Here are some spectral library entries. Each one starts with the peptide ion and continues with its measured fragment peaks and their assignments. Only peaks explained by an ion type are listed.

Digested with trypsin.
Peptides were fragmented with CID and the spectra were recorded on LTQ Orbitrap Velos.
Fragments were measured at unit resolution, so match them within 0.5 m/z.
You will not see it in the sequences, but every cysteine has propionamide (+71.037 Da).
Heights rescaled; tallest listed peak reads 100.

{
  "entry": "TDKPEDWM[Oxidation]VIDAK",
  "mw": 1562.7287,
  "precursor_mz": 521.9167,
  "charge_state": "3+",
  "productMz": [218.08,436.63,439.80,446.24,501.33,510.30,545.35,546.41,550.86,559.69,610.32,674.10,686.22,692.36,731.73,872.41],
  "ab": [19,21,24,43,35,81,86,14,14,24,19,100,21,31,17,12],
  "label": ["y2","b7++","y7++","y4","b8-H2O++","b8++","y5","y5 iso1","b9-H2O++","b9++","y10++","b11++ or y11++","b6","y6","y12++","b7"]
}
Reliability: confident, 99%